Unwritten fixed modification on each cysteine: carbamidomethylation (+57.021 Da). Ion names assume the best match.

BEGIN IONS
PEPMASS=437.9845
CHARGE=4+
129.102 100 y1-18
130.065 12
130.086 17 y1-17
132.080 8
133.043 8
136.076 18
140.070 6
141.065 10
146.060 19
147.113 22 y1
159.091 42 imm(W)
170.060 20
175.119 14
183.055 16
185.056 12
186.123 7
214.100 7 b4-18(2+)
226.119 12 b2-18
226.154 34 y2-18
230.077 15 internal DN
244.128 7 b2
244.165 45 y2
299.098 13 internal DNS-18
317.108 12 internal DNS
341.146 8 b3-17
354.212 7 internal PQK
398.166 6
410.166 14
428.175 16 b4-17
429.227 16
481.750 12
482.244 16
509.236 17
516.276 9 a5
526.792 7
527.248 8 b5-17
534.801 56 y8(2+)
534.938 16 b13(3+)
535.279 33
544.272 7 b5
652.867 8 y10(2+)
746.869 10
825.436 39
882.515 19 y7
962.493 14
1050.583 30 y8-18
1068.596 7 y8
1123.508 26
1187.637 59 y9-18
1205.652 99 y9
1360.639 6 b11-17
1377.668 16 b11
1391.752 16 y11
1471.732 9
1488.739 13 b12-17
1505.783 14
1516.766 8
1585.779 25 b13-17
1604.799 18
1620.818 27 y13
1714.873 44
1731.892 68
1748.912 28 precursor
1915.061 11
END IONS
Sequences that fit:
1. KDNSVHWERPQKPK [firm]
Modifications: none
Calculated monoisotopic mass: 1747.9118 Da
Mass error: -1.7 ppm
Share of listed intensity explained: 60%
Backbone bonds with an ion: 10 of 13
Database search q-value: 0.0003
From protein: Alpha-2-macroglobulin (A2M, P01023)
Observed mass: 1747.909 Da
Residues the ladder does not order: E8-Q11

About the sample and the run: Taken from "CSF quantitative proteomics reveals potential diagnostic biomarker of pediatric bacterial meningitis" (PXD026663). Species sampled: Homo sapiens. Sample conditions: material: cerebrospinal fluid. Proteins were cut into peptides with trypsin. The data come from Q Exactive. Fragment m/z values are singly charged equivalents where a charge could be assigned, and as recorded otherwise.